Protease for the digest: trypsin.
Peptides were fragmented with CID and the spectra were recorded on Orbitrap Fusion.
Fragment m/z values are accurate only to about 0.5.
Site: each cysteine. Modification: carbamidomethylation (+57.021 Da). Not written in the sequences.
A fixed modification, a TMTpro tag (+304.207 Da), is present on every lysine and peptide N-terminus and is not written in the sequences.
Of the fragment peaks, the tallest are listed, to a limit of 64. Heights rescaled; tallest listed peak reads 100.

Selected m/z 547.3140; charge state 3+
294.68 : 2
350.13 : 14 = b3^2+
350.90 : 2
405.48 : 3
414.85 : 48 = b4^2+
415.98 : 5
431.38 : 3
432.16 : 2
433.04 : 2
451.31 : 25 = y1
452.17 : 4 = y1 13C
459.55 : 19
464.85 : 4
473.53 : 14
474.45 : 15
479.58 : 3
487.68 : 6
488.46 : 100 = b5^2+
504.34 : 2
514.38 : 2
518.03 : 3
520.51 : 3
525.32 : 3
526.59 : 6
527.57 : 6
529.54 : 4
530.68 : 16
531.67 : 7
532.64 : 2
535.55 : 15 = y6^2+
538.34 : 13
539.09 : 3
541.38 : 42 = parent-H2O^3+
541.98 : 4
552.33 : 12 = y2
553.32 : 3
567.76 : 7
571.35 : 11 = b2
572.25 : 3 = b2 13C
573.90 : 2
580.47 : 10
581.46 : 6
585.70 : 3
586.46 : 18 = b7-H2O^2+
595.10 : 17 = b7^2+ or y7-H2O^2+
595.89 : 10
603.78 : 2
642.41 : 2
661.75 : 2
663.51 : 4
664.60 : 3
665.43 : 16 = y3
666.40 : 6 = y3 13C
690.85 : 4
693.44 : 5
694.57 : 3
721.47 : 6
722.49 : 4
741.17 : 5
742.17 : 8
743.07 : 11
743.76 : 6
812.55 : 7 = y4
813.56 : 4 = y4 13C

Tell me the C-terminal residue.
Lysine (K)

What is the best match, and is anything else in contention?
EHQEFLTK 99%

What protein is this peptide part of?
Centromere protein F (CENPF, P49454), residues 1081 to 1088.

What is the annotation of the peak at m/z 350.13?
m/z 350.13 = b3^2+; the first 3 residues (EHQ), charge 2+.